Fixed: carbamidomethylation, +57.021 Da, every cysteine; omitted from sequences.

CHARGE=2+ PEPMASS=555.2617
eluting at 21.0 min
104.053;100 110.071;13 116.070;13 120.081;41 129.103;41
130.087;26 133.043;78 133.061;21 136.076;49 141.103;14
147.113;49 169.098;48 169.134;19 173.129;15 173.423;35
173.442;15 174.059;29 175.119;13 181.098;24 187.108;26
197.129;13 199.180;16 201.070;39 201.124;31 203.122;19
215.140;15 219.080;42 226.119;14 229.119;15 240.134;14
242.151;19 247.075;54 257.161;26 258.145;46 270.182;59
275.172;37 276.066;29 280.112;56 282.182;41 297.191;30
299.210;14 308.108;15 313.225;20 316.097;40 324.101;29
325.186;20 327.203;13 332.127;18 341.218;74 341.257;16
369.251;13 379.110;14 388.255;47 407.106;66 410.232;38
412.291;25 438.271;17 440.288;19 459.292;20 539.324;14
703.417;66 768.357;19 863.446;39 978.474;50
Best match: MDCFPALQK, near certain, 99%
Modified residues: only the fixed ones; Chemical formula: C48H76N12O14S2; Mass error: +3.9 ppm; Intensity explained: 45%; Bond coverage: 7 of 8; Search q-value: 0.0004; Protein: Protein transport protein SEC13 homolog B (SEC13B, O64740); Position in protein: 200-208; Taxon: Arabidopsis thaliana; Order not shown by the fragments: F4-P5
Fragment assignments:
147.113  y1
275.172  y2
388.255  y3
459.292  y4
703.417  y6
863.446  y7
978.474  y8
247.075  b2
407.106  b3
129.103  y1-H2O
130.087  y1-NH3
257.161  y2-H2O
258.145  y2-NH3
539.324  y5-NH3
219.080  a2
379.110  a3
282.182  internal PAL
104.053  Imm-M
120.081  Imm-F
133.043  Imm-C(cam)

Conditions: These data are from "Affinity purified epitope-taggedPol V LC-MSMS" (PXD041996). This sample is of Arabidopsis thaliana origin. Experimental condition: strain: T87 cell line; material: cultured cells; genotype: stably expressing 3xFLAG-10xHis-NRPE1 and GFP; extract: anti-FLAG affinity purified Pol V complex; medium: JPL3 medium. Proteolysis was carried out with trypsin. Spectra from Q Exactive, fragmentation method HCD.